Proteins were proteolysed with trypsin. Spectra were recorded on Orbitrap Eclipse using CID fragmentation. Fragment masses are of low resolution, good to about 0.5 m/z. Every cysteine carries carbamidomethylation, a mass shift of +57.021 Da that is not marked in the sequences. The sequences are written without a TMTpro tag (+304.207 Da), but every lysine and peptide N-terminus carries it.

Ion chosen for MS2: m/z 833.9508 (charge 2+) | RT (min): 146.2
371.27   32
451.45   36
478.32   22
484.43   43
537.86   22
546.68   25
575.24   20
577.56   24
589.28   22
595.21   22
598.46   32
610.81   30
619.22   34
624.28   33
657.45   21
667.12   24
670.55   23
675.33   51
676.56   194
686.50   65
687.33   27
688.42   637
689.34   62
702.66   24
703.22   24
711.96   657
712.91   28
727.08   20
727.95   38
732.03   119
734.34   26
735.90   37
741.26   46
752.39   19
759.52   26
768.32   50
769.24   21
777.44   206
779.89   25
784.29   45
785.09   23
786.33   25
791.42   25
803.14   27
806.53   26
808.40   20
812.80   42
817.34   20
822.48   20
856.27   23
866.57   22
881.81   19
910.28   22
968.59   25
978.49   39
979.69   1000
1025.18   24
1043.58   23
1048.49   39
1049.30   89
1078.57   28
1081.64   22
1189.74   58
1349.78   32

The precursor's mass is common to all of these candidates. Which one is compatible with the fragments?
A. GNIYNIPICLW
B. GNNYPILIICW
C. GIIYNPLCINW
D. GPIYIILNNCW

Final answer: A, GNIYNIPICLW.

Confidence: confident
Fragment matches: y3 (478.32) | b3 (589.28) | y5 (688.42) | y5 isotope (689.34) | b4-H2O (734.34) | b4 (752.39) | b5 (866.57) | b6 (979.69) | y8 (1078.57) | b8 (1189.74) | b9 (1349.78)